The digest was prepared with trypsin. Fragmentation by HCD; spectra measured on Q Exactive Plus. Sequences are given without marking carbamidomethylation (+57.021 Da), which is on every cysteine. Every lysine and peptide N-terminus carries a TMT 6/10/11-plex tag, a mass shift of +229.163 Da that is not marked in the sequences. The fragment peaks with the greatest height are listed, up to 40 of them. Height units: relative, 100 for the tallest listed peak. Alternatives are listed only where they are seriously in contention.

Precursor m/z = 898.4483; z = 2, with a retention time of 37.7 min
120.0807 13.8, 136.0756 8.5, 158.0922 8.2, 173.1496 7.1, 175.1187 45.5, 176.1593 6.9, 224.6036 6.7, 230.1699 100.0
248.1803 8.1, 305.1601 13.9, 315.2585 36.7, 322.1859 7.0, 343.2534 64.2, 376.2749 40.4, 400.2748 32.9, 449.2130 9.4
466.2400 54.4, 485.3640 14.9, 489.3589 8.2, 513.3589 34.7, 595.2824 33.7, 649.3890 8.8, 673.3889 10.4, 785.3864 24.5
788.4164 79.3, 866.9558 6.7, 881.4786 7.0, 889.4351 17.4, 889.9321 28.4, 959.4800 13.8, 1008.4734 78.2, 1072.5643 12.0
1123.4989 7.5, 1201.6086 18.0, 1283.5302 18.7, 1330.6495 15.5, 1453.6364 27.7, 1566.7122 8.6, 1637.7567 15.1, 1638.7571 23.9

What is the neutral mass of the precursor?
By the relation M = (m/z − 1.00728) × 2, M is 1794.882 Da.

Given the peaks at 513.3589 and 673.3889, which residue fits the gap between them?
The difference is 160.0300, which corresponds to cysteine (C) with carbamidomethylation, residue mass 160.0306.

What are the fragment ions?
175.1187: y1, 322.1859: y2, 466.2400: y4, 595.2824: y5, 1008.4734: y9, 1123.4989: y10, 1283.5302: y11, 1453.6364: y13, 343.2534: b1, 400.2748: b2, 513.3589: b3, 673.3889: b4, 788.4164: b5, 959.4800: b7, 1072.5643: b8, 1201.6086: b9, 1330.6495: b10, 158.0922: y1-NH3, 305.1601: y2-NH3, 449.2130: y4-NH3, 315.2585: a1, 485.3640: a3, 889.4351: precursor-H2O(2+), 889.9321: precursor-NH3(2+), 120.0807: Imm-F, 230.1699: whole tag

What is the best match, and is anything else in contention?
LGICDGNLEEGSFR
Match confidence: 99%

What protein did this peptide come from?
Aspartyl/glutamyl-tRNA(Asn/Gln) amidotransferase subunit B (gatB, A0A6P1ZJX9), residues 180 to 193.